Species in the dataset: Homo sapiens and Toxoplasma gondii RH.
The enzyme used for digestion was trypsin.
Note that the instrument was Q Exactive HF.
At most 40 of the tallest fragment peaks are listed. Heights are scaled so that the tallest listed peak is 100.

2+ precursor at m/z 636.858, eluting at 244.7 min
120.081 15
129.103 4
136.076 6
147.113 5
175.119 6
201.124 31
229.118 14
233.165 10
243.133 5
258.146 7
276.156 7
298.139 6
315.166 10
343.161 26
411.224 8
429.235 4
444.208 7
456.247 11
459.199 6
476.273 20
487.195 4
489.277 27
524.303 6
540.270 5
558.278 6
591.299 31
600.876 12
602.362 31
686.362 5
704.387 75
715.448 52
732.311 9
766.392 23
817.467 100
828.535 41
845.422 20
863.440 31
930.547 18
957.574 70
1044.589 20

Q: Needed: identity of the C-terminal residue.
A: K = lysine.

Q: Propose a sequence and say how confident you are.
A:
* DLNLLLDSLEK 99%

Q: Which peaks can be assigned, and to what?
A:
129.103	y1-H2O
147.113	y1
201.124	a2
229.118	b2
243.133	LE internal
258.146	y2-H2O
276.156	y2
315.166	a3
343.161	b3
429.235	LLDS internal
456.247	b4
476.273	y4
591.299	y5
704.387	y6
817.467	y7
930.547	y8
1044.589	y9

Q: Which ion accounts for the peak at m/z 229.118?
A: The signal at m/z 229.118 corresponds to b2, namely the first 2 residues (DL), charge 1+.

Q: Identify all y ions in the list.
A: y1, y2, y4, y5, y6, y7, y8 and y9.

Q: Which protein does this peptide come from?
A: Tryptophan--tRNA ligase, cytoplasmic (TGVEG_288360, B9PU09, Toxoplasma gondii), residues 340 to 350 (not unique: other genes encoding it, 1).

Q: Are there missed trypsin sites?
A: There are none.